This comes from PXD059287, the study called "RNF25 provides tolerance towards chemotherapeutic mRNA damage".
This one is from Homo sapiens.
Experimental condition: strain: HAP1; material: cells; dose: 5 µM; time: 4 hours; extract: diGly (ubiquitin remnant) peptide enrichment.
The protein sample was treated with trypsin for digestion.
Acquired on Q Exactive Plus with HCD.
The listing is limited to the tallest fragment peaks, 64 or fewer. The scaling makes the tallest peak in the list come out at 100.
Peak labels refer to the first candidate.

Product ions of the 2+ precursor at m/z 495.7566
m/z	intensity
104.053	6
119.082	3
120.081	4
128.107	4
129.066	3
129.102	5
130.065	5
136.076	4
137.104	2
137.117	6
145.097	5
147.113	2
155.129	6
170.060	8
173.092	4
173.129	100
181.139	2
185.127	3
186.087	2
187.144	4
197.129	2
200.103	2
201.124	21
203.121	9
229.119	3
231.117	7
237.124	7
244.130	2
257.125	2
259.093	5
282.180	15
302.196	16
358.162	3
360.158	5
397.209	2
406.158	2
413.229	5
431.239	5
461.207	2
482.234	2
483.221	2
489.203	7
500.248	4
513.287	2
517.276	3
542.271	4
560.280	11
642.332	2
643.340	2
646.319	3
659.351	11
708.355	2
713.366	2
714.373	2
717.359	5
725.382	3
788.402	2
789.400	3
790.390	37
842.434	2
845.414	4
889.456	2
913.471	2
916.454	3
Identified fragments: imm. M 104.053 | imm. F 120.081 | y(1)-H2O+ 137.117 | y(1)+ 155.129 | a(2)+ 173.129 | b(2)+ 201.124 | int. VM-CO 203.121 | int. VE 229.119 | int. VM 231.117 | int. EE 259.093 | y(2)+ 302.196 | int. VEE 358.162 | int. MVE 360.158 | b(4)-H2O+ 413.229 | b(4)+ 431.239 | int. MVEE 489.203 | b(5)-H2O+ 542.271 | b(5)+ 560.280 | y(5)-NH3+ 642.332 | y(5)+ 659.351 | y(6)+ 790.390 | y(7)+ 889.456
Likeliest peptide: TVMVEEFK(+8.01) (99%)
Formula: C38[13C]6H71N7[15N]2O14S | Calculated mass: 989.4983 Da | Explained intensity: 66% | Cleavages seen: 7 of 7 | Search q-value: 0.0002 | Protein match: Poly(A) polymerase gamma (PAPOLG, Q9BWT3) | Species: Homo sapiens | Observed mass: 989.499 Da